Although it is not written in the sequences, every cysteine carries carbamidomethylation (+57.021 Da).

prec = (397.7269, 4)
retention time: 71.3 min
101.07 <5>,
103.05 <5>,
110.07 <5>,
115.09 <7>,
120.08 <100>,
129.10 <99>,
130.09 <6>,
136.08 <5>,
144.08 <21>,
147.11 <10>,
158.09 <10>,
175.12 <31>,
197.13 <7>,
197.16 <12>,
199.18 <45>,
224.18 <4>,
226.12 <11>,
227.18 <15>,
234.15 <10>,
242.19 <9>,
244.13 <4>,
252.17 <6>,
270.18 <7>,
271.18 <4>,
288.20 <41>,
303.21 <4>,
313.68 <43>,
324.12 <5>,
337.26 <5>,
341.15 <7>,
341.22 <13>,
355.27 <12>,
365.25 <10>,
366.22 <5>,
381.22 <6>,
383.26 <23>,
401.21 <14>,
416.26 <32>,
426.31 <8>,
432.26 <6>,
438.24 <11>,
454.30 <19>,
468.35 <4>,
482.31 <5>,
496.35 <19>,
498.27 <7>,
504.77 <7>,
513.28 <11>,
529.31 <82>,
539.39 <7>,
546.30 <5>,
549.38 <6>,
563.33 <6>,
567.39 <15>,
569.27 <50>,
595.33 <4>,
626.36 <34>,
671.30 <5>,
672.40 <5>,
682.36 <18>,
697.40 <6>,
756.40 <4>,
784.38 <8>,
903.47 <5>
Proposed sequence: KLLSDKPQDFQIR
Conf.: 0.99
Monoisotopic mass: 1586.8780 Da | Mass error: +0.3 ppm | Backbone bonds with an ion: 7 of 12 | Taxon: Mus musculus | Neutral mass: 1586.878 Da | Stretches of unproven order: K1-L2, S4-K6, P7-D9
Ion assignments:
101.07 immonium Q
120.08 immonium F
158.09 y(1)-NH3
175.12 y(1)
224.18 b(2)-H2O
242.19 b(2)
271.18 y(2)-NH3
288.20 y(2)
337.26 b(3)-H2O
341.15 int(PQD)
355.27 b(3)
416.26 y(3)
504.77 b(9)-NH3(2+)
513.28 b(9)(2+)
546.30 y(4)-NH3
563.33 y(4)
903.47 y(7)

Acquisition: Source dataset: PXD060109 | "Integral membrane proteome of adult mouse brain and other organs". organism=Mus musculus. Sample details: genotype: wild type; material: skeletal muscle; extract: integral membrane fraction (carbonate-extracted); time: adult. Digestion enzyme: trypsin.